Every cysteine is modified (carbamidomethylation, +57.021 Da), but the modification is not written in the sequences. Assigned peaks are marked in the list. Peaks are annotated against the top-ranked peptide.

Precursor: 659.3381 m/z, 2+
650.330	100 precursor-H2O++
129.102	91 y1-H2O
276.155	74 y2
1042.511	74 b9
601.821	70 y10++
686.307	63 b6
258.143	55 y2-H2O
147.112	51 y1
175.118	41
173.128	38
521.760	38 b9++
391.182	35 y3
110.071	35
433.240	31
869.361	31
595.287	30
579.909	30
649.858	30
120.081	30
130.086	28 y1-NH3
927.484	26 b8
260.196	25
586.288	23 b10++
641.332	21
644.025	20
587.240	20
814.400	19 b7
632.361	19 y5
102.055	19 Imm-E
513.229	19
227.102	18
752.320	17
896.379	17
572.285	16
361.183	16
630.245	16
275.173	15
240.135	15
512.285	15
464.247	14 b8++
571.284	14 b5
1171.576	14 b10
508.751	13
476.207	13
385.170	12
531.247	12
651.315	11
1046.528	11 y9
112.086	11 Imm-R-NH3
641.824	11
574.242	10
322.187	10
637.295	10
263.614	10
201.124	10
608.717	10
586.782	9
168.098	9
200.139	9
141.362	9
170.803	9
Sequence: DRGLEDKIDEK, 99%
Calculated mass: 1316.6572 Da
Explained intensity: 54%
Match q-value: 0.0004
Residues the ladder does not order: G3-E5

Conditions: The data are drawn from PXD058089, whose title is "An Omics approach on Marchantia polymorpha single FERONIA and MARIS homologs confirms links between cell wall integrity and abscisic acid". Species: Marchantia polymorpha. Sample conditions: run type: fraction series; material: thallus with rhizoids; pooled conditions: Tak-1, Tak-2, Mpfer-1, Mpmri-1; extract: strong cation exchange fractionation; fraction: SCX fraction 8. Protein digestion was performed with trypsin. Data were collected with HCD fragmentation on Q Exactive Plus.